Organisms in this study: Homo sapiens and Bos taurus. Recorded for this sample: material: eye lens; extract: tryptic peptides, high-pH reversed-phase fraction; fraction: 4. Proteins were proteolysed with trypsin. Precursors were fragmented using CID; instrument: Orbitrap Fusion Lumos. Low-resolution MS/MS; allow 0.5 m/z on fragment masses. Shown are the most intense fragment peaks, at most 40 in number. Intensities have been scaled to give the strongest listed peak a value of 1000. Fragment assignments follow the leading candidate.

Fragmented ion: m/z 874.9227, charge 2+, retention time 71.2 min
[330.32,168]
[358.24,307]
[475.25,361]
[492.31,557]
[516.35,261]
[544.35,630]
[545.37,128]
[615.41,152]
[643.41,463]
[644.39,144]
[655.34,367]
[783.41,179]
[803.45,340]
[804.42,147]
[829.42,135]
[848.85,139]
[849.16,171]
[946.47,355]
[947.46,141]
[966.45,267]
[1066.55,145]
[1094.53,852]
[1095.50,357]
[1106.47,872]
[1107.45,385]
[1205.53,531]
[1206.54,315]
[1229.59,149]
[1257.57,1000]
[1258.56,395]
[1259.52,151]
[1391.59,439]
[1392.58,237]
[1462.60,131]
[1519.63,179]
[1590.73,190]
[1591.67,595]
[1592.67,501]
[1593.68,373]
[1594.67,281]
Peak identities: 492.31 (y4), 655.34 (y5), 783.41 (y6), 946.47 (y7), 1106.47 (y8), 1205.53 (y9), 1391.59 (y10), 1462.60 (y11), 358.24 (b2), 544.35 (b3), 643.41 (b4), 803.45 (b5), 966.45 (b6), 1094.53 (b7), 1257.57 (b8), 475.25 (y4-NH3), 330.32 (a2), 516.35 (a3), 615.41 (a4), 1066.55 (a7), 1229.59 (a8), 545.37 (b3 isotope), 644.39 (b4 isotope), 804.42 (b5 isotope), 947.46 (y7 isotope), 1095.50 (b7 isotope), 1107.45 (y8 isotope), 1206.54 (y9 isotope), 1258.56 (b8 isotope), 1392.58 (y10 isotope)
Top hit: [TMT6plex]-GAWVC[Carbamidomethyl]YQYPGYR
Confidence: 0.99
Molecular formula: C79[13C]4H114N19[15N]O20S
Calculated monoisotopic mass: 1747.8344 Da
Matched intensity: 80%
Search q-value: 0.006
Precursor neutral mass: 1747.831 Da
Peptide ends: one end was not made by the enzyme
Order not shown by the fragments: P9-R12